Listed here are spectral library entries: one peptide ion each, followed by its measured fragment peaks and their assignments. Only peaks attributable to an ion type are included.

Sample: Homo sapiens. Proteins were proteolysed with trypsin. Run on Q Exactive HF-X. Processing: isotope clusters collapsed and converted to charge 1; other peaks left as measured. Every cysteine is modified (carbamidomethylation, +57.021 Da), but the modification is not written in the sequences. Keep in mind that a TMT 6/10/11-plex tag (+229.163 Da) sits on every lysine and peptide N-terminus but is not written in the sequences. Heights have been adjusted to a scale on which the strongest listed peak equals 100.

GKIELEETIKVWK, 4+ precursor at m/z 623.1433
230.17(18) = intact tag;376.28(8) = y1;562.36(12) = y2;616.46(2) = a2
644.45(3) = b2;661.43(8) = y3;727.45(3) = b9-H2O²⁺;729.54(4) = a3
757.54(2) = b3;858.58(2) = a4;886.58(10) = b4;971.67(2) = a5
999.66(3) = b5;1018.68(4) = y4;1100.71(2) = a6;1128.71(7) = b6
1131.77(2) = y5;1229.76(2) = a7;1232.82(4) = y6;1257.75(8) = b7
1330.80(1) = a8;1340.79(3) = b8-H2O;1358.80(8) = b8;1361.86(3) = y7
1471.88(3) = b9;1490.90(3) = y8;1603.99(3) = y9;1733.03(2) = y10
1801.14(1) = a10;1829.14(8) = b10;1846.12(1) = y11;1900.21(1) = a11
1928.21(6) = b11;2086.29(1) = a12;2114.29(2) = b12;2489.56(100) = prec
Probability correct: 0.99

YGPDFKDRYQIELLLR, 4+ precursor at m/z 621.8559
101.07(4) = Q immonium;102.06(5) = E immonium;112.09(6) = R-NH3 immonium;120.08(25) = F immonium
136.08(31) = Y immonium;155.08(3) = internal GP;157.11(2) = y1-H2O;158.09(10) = y1-NH3
175.12(54) = y1;199.18(3) = internal LL-CO;227.18(3) = internal LL;230.17(51) = intact tag
243.13(4) = internal IE;271.18(9) = y2-NH3;288.20(5) = y2;292.13(3) = internal YQ
365.24(5) = a1;393.23(10) = b1;401.29(6) = y3;450.26(14) = b2
514.37(14) = y4;643.42(13) = y5;662.34(32) = b4;756.50(11) = y6
867.53(3) = y7-NH3;884.56(4) = y7;1047.62(7) = y8;1166.67(10) = b6
1186.70(3) = y9-NH3;1203.73(22) = y9;1281.69(17) = b7;1420.77(8) = b8-NH3
1437.79(5) = b8;1583.83(5) = b9-NH3;1700.92(4) = a10;1728.92(7) = b10
1823.08(44) = y12;1943.05(16) = a12;1971.05(62) = b12;2035.16(3) = y14
2084.13(23) = b13;2484.41(100) = prec
Probability correct: 0.99